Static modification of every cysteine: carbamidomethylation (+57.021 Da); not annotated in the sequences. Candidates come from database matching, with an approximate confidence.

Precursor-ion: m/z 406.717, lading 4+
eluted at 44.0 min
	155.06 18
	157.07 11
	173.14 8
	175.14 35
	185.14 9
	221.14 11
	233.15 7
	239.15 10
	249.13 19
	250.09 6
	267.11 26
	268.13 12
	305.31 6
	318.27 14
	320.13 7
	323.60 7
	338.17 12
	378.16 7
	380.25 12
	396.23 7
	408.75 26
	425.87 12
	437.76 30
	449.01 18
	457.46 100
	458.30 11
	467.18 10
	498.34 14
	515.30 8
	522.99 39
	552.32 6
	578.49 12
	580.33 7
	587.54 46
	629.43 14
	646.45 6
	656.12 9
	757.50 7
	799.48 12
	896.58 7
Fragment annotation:
- 175.14: y1
- 515.30: y4
- 646.45: y5
- 323.60: y5++
- 380.25: y6++
- 408.75: y7++
- 457.46: y8++
- 305.31: y8+++
- 522.99: y9++
- 587.54: y10++
- 656.12: y11++
- 437.76: y11+++
- 185.14: b2
- 580.33: b5
- 629.43: y5-NH3
- 799.48: y7-NH3
- 896.58: y8-NH3
- 578.49: y10-H2O++
- 552.32: a5
- 157.07: a2 or y1-H2O
Peptide call: LAEHEMPGLMALRR
Certainty: 99%
Lower-ranked matches: n/a
Formula: C69H118N22O19S2 | Matched intensity: 63% | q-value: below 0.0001 | Measured neutral mass: 1622.839 Da

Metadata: The biological material was derived from Mycolicibacterium smegmatis. Recorded for this sample: material: whole cells; medium: Middlebrook 7H9; time: mid-exponential phase (OD600 0.8); genotype: wild type. Digest: trypsin. Source instrument: Orbitrap Fusion. Fragments were measured at unit resolution, so match them within 0.5 m/z.